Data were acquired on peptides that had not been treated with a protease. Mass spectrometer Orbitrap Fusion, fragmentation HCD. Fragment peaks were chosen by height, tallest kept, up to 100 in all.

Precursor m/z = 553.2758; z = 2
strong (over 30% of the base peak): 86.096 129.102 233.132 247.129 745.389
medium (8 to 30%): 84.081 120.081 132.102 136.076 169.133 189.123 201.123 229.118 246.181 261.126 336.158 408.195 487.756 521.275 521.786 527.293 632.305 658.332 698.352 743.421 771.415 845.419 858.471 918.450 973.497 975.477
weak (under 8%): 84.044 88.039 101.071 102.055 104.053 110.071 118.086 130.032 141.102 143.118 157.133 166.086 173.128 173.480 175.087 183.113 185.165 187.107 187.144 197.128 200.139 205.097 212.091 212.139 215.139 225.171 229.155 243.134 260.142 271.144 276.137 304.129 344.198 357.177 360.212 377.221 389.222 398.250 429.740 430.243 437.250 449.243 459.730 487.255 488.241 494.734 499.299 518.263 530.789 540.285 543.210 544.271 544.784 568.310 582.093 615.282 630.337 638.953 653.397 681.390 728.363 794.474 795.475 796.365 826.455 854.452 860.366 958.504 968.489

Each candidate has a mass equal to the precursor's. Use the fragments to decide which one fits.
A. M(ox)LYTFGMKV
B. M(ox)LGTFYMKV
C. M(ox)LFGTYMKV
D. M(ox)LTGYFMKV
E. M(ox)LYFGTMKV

C, that is, M(ox)LFGTYMKV. The b and y ion matches total 8 for A, 9 for B, 11 for C, 8 for D and 8 for E.

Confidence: confident, 99%
Marked peaks: 84.081 immonium K-17 | 86.096 immonium L/I | 104.053 immonium M | 118.086 y1 | 120.081 immonium F | 136.076 immonium Y | 197.128 b2-64 | 229.155 y2-17 | 233.132 a2 | 246.181 y2 | 261.126 b2 | 344.198 b3-64 | 377.221 y3 | 408.195 b3 | 494.734 b8^2 | 521.275 precursor-64^2 | 540.285 y4 | 544.271 precursor-18^2 | 698.352 y6 | 796.365 b7-64 | 845.419 y7 | 860.366 b7 | 958.504 y8